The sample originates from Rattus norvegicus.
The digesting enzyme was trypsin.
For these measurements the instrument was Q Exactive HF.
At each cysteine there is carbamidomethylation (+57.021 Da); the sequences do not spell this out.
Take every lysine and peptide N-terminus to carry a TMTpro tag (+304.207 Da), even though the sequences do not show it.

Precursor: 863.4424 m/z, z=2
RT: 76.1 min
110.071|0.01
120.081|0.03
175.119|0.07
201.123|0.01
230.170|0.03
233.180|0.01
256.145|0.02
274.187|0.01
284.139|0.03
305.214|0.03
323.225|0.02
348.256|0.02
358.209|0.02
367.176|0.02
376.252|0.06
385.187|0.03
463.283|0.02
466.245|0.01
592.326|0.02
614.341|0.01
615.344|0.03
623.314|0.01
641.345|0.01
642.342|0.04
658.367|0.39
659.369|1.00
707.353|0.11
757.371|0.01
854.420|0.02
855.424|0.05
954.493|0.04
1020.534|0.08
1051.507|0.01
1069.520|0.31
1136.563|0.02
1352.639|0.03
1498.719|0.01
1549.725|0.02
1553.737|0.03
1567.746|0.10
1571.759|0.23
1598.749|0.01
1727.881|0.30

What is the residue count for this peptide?
A total of 12 residues.

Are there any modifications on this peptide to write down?
None to report.

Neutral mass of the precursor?
Taking the proton mass 1.00728 off the m/z and then multiplying by 2 gives 1724.870 Da.

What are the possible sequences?
ASEDFVDPWTVR, confident

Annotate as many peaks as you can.
imm. F (120.08) | y1 (175.12) | y2 (274.19) | whole tag (305.21) | a1 (348.26) | y3-NH3 (358.21) | int(PWT-H2O) (367.18) | b1 (376.25) | int(PWT) (385.19) | b2 (463.28) | b3 (592.33) | y5-NH3 (641.35) | y5 (658.37) | b4 (707.35) | b5 (854.42)